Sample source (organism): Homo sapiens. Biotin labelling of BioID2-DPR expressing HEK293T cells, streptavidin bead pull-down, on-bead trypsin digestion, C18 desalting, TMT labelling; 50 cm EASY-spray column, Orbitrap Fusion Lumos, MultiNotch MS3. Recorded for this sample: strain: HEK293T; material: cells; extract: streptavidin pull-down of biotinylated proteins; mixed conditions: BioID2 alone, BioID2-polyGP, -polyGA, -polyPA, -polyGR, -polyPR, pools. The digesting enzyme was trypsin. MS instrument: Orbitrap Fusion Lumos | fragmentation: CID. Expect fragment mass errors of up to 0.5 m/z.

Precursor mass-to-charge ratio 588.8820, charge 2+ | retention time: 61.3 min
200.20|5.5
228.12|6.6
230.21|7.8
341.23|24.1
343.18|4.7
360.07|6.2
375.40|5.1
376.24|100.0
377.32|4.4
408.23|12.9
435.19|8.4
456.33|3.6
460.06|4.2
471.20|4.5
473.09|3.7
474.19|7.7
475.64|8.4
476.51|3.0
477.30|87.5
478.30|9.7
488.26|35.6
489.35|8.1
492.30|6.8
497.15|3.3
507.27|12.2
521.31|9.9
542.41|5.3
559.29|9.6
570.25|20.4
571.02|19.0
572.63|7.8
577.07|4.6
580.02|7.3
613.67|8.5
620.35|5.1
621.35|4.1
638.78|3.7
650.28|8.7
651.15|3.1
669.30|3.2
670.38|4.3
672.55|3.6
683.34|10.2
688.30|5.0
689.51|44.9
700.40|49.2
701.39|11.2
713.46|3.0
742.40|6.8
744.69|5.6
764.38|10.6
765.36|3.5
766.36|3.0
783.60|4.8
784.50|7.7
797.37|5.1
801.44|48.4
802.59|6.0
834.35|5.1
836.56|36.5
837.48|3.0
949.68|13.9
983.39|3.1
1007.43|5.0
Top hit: NILFVITK[TMT6plex]
Probability: 0.98
Modified residues: a TMT 6/10/11-plex tag on K8; Formula: C54[13C]4H98N11[15N]O13; Precursor mass error: +1.2 ppm; Explained intensity: 68%; Precursor neutral mass: 1175.749 Da
Peak identities: 200.20 a2+, 228.12 b2+, 341.23 b3+, 376.24 y1+, 377.32 y1+ isotope, 471.20 b4-NH3+, 475.64 y6++, 477.30 y2+, 478.30 y2+ isotope, 488.26 b4+, 489.35 b4+ isotope, 570.25 b5-NH3+, 683.34 b6-NH3+, 689.51 y4+, 700.40 b6+, 701.39 b6+ isotope, 784.50 b7-NH3+, 801.44 b7+, 802.59 b7+ isotope, 836.56 y5+, 837.48 y5+ isotope, 949.68 y6+